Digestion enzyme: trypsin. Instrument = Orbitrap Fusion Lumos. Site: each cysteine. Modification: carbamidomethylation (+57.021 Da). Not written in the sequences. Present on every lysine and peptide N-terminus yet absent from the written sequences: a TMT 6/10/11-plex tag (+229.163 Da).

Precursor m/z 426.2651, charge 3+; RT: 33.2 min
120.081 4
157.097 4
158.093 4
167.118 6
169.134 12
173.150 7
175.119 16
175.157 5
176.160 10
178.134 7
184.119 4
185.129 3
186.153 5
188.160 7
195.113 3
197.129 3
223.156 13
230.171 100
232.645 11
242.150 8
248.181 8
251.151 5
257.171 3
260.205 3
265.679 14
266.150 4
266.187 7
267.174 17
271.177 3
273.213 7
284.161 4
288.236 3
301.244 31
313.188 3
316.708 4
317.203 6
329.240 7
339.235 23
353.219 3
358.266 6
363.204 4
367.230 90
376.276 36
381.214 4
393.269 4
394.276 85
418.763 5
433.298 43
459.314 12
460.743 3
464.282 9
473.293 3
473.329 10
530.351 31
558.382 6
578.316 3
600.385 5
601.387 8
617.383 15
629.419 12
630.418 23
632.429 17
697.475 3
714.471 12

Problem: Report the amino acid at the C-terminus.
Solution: It is lysine (K).

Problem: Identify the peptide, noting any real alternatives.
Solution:
1. HPPVSPGK	secure, 99%

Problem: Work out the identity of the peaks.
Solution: 230.171: intact tag; 367.230: b1; 433.298: y2; 376.276: y1; 530.351: y3; 339.235: a1; 617.383: y4; 265.679: y3²⁺; 232.645: b2²⁺; 464.282: b2; 358.266: y1-H2O; 381.214: int(PPVS); 266.150: int(PVS-H2O); 184.119: b1²⁺; 284.161: int(PVS)

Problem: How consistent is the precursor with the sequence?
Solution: The calculated m/z is 426.2641, so the error is +2.3 ppm.

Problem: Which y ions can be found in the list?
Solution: y1, y2, y3 and y4.

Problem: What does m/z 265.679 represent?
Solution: It is y3²⁺ at m/z 265.679: the last 3 residues (PGK), charge 2+.

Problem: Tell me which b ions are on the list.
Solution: b1 and b2.